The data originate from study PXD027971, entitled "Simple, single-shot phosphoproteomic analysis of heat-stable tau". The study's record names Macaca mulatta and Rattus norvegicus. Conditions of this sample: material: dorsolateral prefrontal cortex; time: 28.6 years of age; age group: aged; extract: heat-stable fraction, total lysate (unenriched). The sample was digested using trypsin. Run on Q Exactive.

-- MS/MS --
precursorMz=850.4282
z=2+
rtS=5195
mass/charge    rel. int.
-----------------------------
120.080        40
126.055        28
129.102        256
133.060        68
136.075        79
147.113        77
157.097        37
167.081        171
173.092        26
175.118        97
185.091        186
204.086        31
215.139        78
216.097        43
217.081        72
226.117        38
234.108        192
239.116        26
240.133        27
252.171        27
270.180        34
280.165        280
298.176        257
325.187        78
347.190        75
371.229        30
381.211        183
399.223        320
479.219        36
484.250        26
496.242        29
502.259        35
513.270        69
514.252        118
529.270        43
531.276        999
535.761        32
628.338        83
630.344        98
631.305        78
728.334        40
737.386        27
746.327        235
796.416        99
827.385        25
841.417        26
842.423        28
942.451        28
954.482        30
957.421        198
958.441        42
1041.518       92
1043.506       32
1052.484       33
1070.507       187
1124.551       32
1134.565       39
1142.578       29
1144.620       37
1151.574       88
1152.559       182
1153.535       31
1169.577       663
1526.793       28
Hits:
- GASGTKEDPNLVPSITN [0.99]
PTMs: none
Calculated monoisotopic mass: 1698.8424 Da
Error: -0.4 ppm
Cleavages seen: 10 of 16
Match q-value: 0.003
Neutral mass: 1698.842 Da
Residues the ladder does not order: G1-S3, G4-K6, P9-N10, P13-S14
Peak identities:
133.060,y1
234.108,y2
347.190,y3
531.276,y5
630.344,y6
216.097,b3
502.259,b6
631.305,b7
746.327,b8
957.421,b10
479.219,b10(2+)
1070.507,b11
535.761,b11(2+)
1169.577,b12
217.081,y2-NH3
513.270,y5-H2O
514.252,y5-NH3
484.250,b6-H2O
1052.484,b11-H2O
1151.574,b12-H2O
1152.559,b12-NH3
841.417,precursor-H2O(2+)
157.097,int. PS-CO
167.081,int. PS-H2O
185.091,int. PS
215.139,int. IT
280.165,int. PSI-H2O
298.176,int. PSI
325.187,int. PNL
399.223,int. PSIT